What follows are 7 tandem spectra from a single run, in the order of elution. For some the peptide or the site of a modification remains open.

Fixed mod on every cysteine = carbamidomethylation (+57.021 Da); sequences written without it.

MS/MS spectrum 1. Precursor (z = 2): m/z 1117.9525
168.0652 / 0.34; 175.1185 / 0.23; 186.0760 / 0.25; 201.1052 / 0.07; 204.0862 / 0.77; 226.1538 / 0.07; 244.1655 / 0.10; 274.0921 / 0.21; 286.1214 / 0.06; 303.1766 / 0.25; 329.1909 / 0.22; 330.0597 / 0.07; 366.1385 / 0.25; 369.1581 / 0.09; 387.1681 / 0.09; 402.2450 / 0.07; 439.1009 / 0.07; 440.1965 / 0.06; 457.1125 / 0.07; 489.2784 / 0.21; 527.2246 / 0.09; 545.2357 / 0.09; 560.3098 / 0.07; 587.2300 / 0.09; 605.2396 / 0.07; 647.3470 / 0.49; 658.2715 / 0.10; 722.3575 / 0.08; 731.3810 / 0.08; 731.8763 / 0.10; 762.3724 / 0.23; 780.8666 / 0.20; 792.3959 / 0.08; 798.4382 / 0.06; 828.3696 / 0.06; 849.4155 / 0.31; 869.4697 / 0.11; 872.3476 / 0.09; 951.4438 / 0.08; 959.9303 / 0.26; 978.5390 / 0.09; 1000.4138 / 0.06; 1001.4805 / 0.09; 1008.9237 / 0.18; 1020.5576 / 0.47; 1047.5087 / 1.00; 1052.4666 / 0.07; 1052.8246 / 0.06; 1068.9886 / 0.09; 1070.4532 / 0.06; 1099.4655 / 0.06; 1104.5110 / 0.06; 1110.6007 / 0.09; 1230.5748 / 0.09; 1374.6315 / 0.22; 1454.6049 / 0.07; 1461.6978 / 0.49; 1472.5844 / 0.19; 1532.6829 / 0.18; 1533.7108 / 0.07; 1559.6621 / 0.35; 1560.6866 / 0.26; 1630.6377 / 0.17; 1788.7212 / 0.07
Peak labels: y(1)+ +R (175.1185), y(2)+ +Q (303.1766), y(3)+ +V (402.2450), y(4)+ +S (489.2784), y(5)+ +A (560.3098), y(6)+ +S (647.3470), y(7)+ +D (762.3724), y(8)+ +S (849.4155), y(10)+ +PT (1047.5087), y(14)+ (1472.5844), y(15)+ +S (1559.6621), y(18)+ +GTA (1788.7212), y(20)++ +PM (1008.9237), b(6)+ (605.2396), y(12)-H3PO4+ (1230.5748), y(14)-H3PO4+ (1374.6315), y(14)-H2O+ (1454.6049), y(16)-H3PO4+ (1532.6829), y(20)-H3PO4++ (959.9303), y(20)-NH3++ (1000.4138), b(6)-H2O+ (587.2300), b(7)-H2O+ (658.2715), parent-H3PO4++ (1068.9886), int PMG (286.1214), int PMGT (387.1681), int PMGTAS (545.2357)
Proposed peptide: MSPMGTASGSNS[Phospho]PTSDSASVQR
Assignment confidence: 95%
Close rivals: none
Precursor error: -3.4 ppm

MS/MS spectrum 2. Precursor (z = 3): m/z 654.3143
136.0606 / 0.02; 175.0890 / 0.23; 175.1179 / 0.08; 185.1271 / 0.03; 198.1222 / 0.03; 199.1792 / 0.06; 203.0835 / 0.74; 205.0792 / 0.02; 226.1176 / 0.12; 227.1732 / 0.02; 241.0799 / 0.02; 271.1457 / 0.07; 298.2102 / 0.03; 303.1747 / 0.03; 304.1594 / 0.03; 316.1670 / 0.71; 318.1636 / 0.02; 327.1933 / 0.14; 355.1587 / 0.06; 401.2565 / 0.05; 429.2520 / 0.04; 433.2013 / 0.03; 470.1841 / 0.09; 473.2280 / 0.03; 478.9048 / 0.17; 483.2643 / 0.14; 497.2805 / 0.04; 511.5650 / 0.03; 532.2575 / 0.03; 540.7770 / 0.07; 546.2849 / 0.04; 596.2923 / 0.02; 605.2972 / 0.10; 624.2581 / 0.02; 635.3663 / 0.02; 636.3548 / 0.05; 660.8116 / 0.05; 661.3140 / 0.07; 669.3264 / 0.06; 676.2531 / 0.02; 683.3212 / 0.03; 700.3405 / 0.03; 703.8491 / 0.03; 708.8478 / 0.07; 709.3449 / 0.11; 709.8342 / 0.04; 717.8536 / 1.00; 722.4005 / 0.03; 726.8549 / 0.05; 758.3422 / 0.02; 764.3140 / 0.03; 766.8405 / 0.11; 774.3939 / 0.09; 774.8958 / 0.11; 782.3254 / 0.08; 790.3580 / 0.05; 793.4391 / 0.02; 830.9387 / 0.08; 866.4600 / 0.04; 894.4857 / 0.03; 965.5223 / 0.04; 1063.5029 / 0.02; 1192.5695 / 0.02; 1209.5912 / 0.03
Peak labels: y(1)+ +R (175.1179), y(2)+ +Q (303.1747), y(5)++ +PPR (327.1933), y(9)+ (1063.5029), y(9)++ (532.2575), y(13)++ (766.8405), b(2)+ +MA (203.0835), b(3)+ +L (316.1670), b(4)+ +L (429.2520), y(6)-H3PO4+ (722.4005), y(7)-H3PO4+ (793.4391), y(8)-H3PO4+ (894.4857), y(9)-H3PO4+ (965.5223), y(9)-H3PO4++ (483.2643), y(10)-H3PO4++ (540.7770), y(11)-H3PO4+ (1209.5912), y(11)-H3PO4++ (605.2972), y(12)-H3PO4++ (669.3264), y(13)-H3PO4++ (717.8536), y(14)-H3PO4++ (774.3939), y(15)-H3PO4++ (830.9387), y(16)-H3PO4++ (866.4600), b(6)-H2O+ (636.3548), a(2)+ (175.0890), a(4)+ (401.2565), int AL (185.1271), int PQ-CO (198.1222), int LL-CO (199.1792), int PQ (226.1176), int LL (227.1732), int ALL (298.2102), int PQE (355.1587), int PQED (470.1841), y(14)-H3PO4++ isotope (774.8958)
Proposed peptide: MALLPQEDATAS[Phospho]PPRQR
Assignment confidence: 98%
Close rivals: none
Precursor error: -1.4 ppm

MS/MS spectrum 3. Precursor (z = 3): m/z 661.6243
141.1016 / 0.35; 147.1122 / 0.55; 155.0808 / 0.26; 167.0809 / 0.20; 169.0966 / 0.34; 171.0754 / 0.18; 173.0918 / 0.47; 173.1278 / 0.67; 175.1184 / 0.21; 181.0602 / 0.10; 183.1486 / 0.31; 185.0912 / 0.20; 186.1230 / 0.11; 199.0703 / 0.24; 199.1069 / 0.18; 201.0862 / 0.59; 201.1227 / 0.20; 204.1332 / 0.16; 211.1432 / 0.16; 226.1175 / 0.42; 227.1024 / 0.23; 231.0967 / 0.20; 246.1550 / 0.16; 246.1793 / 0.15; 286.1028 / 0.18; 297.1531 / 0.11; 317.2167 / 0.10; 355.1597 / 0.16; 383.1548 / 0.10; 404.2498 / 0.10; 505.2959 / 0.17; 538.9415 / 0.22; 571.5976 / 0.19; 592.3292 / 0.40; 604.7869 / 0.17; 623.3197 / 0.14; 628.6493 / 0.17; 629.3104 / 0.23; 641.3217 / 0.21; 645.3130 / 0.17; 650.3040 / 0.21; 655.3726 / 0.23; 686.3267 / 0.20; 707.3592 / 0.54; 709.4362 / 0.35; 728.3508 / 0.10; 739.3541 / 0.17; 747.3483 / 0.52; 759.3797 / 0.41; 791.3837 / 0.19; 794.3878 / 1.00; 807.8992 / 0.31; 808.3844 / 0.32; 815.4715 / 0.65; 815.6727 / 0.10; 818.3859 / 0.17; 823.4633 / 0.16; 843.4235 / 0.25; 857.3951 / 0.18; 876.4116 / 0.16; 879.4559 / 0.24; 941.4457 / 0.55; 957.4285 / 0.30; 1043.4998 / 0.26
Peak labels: y(1)+ +K (147.1122), y(2)+ +V (246.1793), y(3)+ +A (317.2167), y(4)+ +S (404.2498), y(5)+ +T (505.2959), y(6)+ +S (592.3292), y(7)+ +D (707.3592), y(8)+ +S (794.3878), y(9)+ +F (941.4457), y(12)-H3PO4++ (604.7869), y(13)-H3PO4++ (686.3267), y(15)-H3PO4++ (791.3837), b(2)-H2O+ (199.0703), b(3)-H2O+ (286.1028), b(4)-H2O+ (383.1548)
Proposed peptide: ESSPLYS[Phospho]PTFSDSTSAVK
Assignment confidence: 95%
Close rivals: none
Precursor error: -2.4 ppm

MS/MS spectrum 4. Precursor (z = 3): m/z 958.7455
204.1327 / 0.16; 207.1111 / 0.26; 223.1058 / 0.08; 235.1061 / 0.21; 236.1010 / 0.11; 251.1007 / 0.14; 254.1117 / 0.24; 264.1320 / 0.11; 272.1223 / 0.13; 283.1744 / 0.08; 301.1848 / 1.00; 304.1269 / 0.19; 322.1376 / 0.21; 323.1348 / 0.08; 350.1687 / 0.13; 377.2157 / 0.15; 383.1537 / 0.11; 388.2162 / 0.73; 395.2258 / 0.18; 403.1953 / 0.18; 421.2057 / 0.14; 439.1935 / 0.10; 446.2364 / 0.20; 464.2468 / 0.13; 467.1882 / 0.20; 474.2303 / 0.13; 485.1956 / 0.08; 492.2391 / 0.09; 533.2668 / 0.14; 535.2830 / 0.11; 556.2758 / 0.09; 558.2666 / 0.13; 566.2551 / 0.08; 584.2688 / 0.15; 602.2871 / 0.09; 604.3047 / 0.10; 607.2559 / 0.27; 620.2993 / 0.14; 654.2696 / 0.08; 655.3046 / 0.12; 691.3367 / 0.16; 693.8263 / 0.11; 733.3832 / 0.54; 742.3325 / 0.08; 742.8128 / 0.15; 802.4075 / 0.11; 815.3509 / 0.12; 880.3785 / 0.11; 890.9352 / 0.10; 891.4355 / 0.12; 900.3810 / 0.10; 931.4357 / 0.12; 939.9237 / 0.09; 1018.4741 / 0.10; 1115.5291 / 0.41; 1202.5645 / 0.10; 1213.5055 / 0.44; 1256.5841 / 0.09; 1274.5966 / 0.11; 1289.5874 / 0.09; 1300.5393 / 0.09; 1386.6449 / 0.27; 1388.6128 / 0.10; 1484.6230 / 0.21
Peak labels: y(2)+ +GK (204.1327), y(3)+ +P (301.1848), y(4)+ +S (388.2162), y(5)+ +F (535.2830), y(7)+ +PT (733.3832), y(8)+ +S[Phospho] (900.3810), y(11)+ +PSE (1213.5055), y(11)++ (607.2559), y(12)+ +S (1300.5393), y(14)+ +PS (1484.6230), y(14)++ (742.8128), y(18)++ (939.9237), b(2)+ +AY (235.1061), b(3)+ +S (322.1376), b(4)+ +Y (485.1956), b(5)+ +V (584.2688), b(6)+ +A (655.3046), b(7)+ +S (742.3325), y(3)-H2O+ (283.1744), y(8)-H3PO4+ (802.4075), y(10)-H3PO4+ (1018.4741), y(11)-H3PO4+ (1115.5291), y(11)-H3PO4++ (558.2666), y(12)-H3PO4+ (1202.5645), y(13)-H3PO4+ (1289.5874), y(14)-H3PO4+ (1386.6449), y(14)-H3PO4++ (693.8263), y(18)-H3PO4++ (890.9352), b(3)-H2O+ (304.1269), b(4)-H2O+ (467.1882), b(5)-H2O+ (566.2551), a(2)+ (207.1111), a(5)+ (556.2758), int YS-CO (223.1058), int YS (251.1007), int SPS-H2O (254.1117), int SPS (272.1223), int SYV (350.1687), int PPLS (395.2258), int SYVA (421.2057), y(18)-H3PO4++ isotope (891.4355)
Proposed peptide: AYSYVASSS[Phospho]PPLSPSSPSES[Phospho]PTFSPGK
Assignment confidence: 80%
Close rivals: AYSYVASS[Phospho]SPPLSPSSPSES[Phospho]PTFSPGK, 15%
The fragments leave the site open.

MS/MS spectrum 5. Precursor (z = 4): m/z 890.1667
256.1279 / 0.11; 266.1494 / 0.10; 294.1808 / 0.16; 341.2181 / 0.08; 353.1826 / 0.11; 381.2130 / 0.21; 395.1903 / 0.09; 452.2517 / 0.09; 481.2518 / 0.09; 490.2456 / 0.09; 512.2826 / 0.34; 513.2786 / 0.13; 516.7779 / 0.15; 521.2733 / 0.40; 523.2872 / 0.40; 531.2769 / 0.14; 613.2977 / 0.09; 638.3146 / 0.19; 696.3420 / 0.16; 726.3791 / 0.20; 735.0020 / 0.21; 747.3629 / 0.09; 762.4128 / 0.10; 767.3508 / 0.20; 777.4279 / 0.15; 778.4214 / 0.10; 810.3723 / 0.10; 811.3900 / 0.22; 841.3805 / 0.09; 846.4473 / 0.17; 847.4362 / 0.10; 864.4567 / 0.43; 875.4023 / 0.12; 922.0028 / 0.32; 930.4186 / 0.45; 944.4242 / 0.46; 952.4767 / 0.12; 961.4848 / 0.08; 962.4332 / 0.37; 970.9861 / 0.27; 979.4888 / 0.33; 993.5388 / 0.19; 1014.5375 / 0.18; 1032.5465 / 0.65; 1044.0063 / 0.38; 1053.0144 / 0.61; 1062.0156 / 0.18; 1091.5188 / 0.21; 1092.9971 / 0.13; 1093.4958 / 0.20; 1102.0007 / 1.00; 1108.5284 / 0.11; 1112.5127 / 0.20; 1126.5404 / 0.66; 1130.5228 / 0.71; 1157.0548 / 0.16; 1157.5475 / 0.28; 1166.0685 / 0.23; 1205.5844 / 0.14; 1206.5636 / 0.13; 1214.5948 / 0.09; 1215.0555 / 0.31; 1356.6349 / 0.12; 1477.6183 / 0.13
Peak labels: y(2)+ +FK (294.1808), y(3)+ +S (381.2130), y(4)+ +A (452.2517), y(5)+ +A (523.2872), y(6)+ +D (638.3146), y(7)+ +E (767.3508), y(8)+ +Y (930.4186), y(10)+ +PV (1126.5404), y(13)+ +PSS[Phospho] (1477.6183), y(19)++ (1102.0007), y(19)+++ (735.0020), b(8)+ (875.4023), b(9)+ +S (962.4332), b(11)+ +PA (1130.5228), y(10)-H2O+ (1108.5284), y(19)-H3PO4++ (1053.0144), y(19)-H2O++ (1092.9971), y(19)-NH3++ (1093.4958), b(5)-H3PO4+ (512.2826), b(8)-H3PO4+ (777.4279), b(9)-H3PO4+ (864.4567), b(9)-H2O+ (944.4242), b(11)-H3PO4+ (1032.5465), b(11)-H2O+ (1112.5127), b(11)-H3PO4++ (516.7779), int PAS (256.1279), int PPA (266.1494), int PPAS (353.1826), int PPASPA (521.2733), int PTEER (613.2977), int PTEERL (726.3791)
Proposed peptide: AKTQT[Phospho]PPASPAPQPTEERLPSS[Phospho]PVYEDAASFK
Assignment confidence: 70%
Close rivals: AKTQT[Phospho]PPASPAPQPTEERLPS[Phospho]SPVYEDAASFK, 10%; AKT[Phospho]QTPPASPAPQPTEERLPSS[Phospho]PVYEDAASFK, 5%
The fragments leave the site open.
Protein match: Src substrate cortactin (CTTN, A0A1D5RDP4)

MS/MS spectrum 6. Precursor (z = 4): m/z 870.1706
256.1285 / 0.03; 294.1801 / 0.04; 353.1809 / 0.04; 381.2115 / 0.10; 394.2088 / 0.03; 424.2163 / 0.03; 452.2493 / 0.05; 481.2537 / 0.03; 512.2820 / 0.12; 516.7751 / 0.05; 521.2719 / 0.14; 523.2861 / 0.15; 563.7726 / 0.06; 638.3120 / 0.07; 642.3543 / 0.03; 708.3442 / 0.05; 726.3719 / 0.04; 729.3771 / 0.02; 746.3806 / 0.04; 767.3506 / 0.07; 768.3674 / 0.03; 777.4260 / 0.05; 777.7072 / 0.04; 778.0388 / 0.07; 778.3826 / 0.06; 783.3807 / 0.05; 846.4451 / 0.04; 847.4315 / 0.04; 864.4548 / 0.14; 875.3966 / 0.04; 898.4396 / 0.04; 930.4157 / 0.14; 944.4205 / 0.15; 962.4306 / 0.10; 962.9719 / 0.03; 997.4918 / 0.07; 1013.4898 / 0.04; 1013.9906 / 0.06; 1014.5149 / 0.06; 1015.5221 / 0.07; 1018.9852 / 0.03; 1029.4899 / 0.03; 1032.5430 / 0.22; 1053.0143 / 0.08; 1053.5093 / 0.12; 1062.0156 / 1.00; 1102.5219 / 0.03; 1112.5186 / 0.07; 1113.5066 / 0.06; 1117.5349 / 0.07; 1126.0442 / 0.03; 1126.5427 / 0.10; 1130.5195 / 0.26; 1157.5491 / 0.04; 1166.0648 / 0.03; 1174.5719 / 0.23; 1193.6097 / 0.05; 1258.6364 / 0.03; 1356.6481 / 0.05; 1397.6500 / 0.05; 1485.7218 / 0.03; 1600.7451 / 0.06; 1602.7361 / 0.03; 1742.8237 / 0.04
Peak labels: y(2)+ +FK (294.1801), y(3)+ +S (381.2115), y(4)+ +A (452.2493), y(5)+ +A (523.2861), y(6)+ +D (638.3120), y(7)+ +E (767.3506), y(8)+ +Y (930.4157), y(9)+ +V (1029.4899), y(10)+ +P (1126.5427), y(10)++ (563.7726), y(13)+ +PSS (1397.6500), y(16)++ +ERL (898.4396), y(17)++ +E (962.9719), y(18)++ +T (1013.4898), y(19)++ +P (1062.0156), y(19)+++ (708.3442), y(20)++ +Q (1126.0442), y(21)++ +P (1174.5719), y(21)+++ (783.3807), b(8)+ (875.3966), b(9)+ +S (962.4306), b(11)+ +PA (1130.5195), y(19)-H2O++ (1053.0143), y(19)-NH3++ (1053.5093), y(20)-NH3++ (1117.5349), y(21)-NH3++ (1166.0648), b(5)-H3PO4+ (512.2820), b(8)-H3PO4+ (777.4260), b(9)-H3PO4+ (864.4548), b(9)-H2O+ (944.4205), b(10)-H3PO4++ (481.2537), b(11)-H3PO4+ (1032.5430), b(11)-H2O+ (1112.5186), b(11)-H3PO4++ (516.7751), b(15)-H2O++ (768.3674), a(11)+ (1102.5219), int PAS (256.1285), int PPAS (353.1809), int PAPQ (394.2088), int PQPT (424.2163), int PPASPA (521.2719), int PTEERL (726.3719), y(18)++ isotope (1013.9906)
Proposed peptide: AKTQT[Phospho]PPASPAPQPTEERLPSSPVYEDAASFK
Assignment confidence: 85%
Close rivals: AKT[Phospho]QTPPASPAPQPTEERLPSSPVYEDAASFK, 15%
The fragments leave the site open.
Precursor error: +0.9 ppm
Protein match: Src substrate cortactin (CTTN, A0A1D5RDP4)

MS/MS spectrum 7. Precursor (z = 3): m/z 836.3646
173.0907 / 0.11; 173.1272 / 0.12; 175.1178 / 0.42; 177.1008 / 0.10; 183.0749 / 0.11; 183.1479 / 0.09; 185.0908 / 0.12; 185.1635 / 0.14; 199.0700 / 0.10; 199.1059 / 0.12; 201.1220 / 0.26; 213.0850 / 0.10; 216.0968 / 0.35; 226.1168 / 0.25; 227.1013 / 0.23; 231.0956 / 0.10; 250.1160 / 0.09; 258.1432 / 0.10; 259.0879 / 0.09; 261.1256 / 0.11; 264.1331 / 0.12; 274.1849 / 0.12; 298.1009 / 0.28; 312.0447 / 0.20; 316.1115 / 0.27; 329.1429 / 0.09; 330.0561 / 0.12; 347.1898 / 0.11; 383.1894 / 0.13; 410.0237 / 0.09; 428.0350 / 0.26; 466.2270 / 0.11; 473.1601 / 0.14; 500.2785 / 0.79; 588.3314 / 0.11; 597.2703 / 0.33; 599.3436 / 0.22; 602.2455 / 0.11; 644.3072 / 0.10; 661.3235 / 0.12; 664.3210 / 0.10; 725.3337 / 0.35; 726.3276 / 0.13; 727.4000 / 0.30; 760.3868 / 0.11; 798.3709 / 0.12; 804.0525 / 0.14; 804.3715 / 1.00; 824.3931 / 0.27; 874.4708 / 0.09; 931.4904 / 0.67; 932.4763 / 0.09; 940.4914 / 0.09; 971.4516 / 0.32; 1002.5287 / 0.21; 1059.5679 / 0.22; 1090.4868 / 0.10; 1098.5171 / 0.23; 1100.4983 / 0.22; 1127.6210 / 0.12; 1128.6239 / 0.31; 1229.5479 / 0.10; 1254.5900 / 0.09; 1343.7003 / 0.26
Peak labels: no assignments
Proposed peptide: no confident match

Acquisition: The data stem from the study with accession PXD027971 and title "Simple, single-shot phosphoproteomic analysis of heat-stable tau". The study covers Macaca mulatta and Rattus norvegicus. Recorded for this sample: material: dorsolateral prefrontal cortex; time: 15.5 years of age; age group: young; extract: heat-stable fraction, TiO2 phosphopeptide enrichment. Proteolytic enzyme: trypsin. The measurements were made on Q Exactive.